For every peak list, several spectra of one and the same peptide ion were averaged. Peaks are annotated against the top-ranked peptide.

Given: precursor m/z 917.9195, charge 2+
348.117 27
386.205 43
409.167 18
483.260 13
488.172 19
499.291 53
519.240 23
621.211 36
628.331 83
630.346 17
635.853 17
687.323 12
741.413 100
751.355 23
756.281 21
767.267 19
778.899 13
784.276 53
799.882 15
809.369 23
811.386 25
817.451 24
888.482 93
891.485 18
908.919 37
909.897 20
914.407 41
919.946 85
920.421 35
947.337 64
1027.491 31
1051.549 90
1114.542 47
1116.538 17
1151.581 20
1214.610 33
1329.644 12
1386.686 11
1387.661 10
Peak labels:
ion	m/z
y3 +NPR	386.205
y4 +L	499.291
y5 +E	628.331
y6 +L	741.413
y7 +F	888.482
y8 +Y	1051.549
y9 +Y	1214.610
y10 +D	1329.644
y11 +G	1386.686
b3 +SME	348.117
b6 +TGD	621.211
b7 +Y	784.276
b8 +Y	947.337
y13-H2O++	799.882
b5-H2O	488.172
a7	756.281
precursor-H2O++	908.919
Hits:
1) SMETGDYYFLELNPR, confident, 99%
Modified residues: none
Molecular formula: C82H119N19O27S
Monoisotopic mass: 1833.8244 Da
Cleavages seen: 10 of 14
Order taken from the database: S1-E3, N13-R15

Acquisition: Sample organism: Zea mays. Fragmentation used: CID.